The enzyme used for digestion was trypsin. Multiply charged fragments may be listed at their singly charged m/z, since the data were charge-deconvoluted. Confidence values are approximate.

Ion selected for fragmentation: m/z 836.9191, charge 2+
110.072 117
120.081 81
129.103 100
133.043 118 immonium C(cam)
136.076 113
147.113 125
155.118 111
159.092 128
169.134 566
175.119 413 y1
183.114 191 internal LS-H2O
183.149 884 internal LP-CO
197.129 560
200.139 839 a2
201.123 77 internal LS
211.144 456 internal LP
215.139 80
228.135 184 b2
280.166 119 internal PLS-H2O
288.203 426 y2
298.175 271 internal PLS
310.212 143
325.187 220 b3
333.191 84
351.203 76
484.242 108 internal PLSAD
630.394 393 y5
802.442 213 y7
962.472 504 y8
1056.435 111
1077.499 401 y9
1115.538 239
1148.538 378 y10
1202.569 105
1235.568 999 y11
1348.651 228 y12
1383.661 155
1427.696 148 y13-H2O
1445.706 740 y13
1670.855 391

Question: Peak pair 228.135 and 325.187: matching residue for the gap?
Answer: A difference of 97.052 is observed; it matches proline (P), residue mass 97.053.

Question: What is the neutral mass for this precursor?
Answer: 1671.824 Da, calculated as (m/z − 1.00728) × 2.

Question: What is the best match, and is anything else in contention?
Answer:
#1 NLPLSADC(cam)GDTQLLR, 0.99

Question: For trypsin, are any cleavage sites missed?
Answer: Zero missed sites.

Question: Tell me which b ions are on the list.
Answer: b2 and b3.

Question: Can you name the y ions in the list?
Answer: y1, y2, y5, y7, y8, y9, y10, y11, y12 and y13.

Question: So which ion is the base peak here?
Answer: The annotation at m/z 1235.568 is y11, which stands for the last 11 residues (SADCGDTQLLR), charge 1+.